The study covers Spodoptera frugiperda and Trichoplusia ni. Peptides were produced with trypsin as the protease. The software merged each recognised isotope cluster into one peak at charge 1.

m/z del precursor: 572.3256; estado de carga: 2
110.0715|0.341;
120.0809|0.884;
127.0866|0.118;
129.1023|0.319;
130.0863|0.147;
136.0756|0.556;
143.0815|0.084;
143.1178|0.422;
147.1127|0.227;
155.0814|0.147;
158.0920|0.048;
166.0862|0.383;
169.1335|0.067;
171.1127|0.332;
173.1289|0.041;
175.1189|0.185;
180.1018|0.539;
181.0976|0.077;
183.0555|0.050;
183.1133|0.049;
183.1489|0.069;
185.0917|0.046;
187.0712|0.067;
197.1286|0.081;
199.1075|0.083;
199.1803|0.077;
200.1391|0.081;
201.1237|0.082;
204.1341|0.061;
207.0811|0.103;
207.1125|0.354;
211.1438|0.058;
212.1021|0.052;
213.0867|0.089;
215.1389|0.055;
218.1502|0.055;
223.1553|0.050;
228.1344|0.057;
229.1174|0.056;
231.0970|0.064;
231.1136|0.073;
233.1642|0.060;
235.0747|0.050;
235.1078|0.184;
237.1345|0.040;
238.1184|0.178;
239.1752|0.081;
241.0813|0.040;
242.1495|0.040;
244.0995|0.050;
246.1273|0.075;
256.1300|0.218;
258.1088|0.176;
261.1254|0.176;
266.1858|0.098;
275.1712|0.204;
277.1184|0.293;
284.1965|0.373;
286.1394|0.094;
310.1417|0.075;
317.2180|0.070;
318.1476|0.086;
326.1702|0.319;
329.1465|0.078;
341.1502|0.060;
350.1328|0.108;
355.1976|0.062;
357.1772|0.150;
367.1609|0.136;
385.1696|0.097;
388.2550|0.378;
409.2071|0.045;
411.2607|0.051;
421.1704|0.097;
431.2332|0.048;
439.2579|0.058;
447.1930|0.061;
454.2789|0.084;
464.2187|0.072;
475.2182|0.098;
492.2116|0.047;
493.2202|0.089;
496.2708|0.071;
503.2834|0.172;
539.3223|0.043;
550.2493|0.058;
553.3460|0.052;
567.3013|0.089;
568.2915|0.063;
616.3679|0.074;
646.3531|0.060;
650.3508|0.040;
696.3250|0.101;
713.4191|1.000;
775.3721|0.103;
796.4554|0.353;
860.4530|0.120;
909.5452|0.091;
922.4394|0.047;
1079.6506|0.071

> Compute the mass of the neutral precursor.
1142.637 Da, found by subtracting 1.00728 from the m/z and multiplying the difference by 2.

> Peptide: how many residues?
Number of residues: 11.

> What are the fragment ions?
ion	m/z
y7	713.4191
a2	143.1178
y4	388.2550
b3	284.1965
y8-CH4SO	796.4554
b2	171.1127
int PLD	326.1702
y1-H2O	129.1023
y1	147.1127
y3	275.1712
y5	503.2834
int DLGA	357.1772
y1-NH3	130.0863
y8	860.4530
b3-H2O	266.1858
int DLG	286.1394
y9-CH4SO	909.5452
y2-NH3	201.1237
y2-H2O	200.1391
y6	616.3679
int PLDL	439.2579
y2	218.1502
b4	431.2332
int LGA	242.1495

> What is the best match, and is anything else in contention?
GLIM[+15.9949]PLDLGAK
Match confidence: 99%

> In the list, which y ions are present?
y1, y2, y3, y4, y5, y6, y7 and y8.

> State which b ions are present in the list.
b2, b3 and b4.

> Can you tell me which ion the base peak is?
The annotation at m/z 713.4191 is y7, which stands for the last 7 residues (PLDLGAK), charge 1+.